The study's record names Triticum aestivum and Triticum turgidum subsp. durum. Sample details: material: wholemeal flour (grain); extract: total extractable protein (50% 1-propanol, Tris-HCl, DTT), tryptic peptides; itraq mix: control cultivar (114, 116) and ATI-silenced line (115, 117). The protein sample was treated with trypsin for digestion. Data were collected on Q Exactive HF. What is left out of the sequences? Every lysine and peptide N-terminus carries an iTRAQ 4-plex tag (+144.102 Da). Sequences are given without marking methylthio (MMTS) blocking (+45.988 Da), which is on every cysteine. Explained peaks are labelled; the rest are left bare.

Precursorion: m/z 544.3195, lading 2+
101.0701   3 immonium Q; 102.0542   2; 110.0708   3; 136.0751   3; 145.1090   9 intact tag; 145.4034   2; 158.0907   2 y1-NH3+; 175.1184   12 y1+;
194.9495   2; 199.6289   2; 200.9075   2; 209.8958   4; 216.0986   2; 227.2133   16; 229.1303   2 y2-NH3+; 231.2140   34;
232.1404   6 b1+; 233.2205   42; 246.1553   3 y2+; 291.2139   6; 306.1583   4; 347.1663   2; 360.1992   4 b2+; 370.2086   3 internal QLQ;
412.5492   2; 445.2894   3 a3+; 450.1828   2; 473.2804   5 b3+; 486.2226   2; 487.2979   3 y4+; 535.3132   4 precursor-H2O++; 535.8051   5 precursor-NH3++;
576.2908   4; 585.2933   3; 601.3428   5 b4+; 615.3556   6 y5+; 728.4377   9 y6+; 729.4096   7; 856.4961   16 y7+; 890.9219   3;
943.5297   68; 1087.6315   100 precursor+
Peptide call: SQLQQIAR (0.99)
Modified residues: only the fixed ones; Formula: C43[13C]3H82N15[15N]O14; Mass error: -2.1 ppm; Explained intensity: 48%; Precursor neutral mass: 1086.624 Da; Residues whose order the peaks leave open: Q5-I6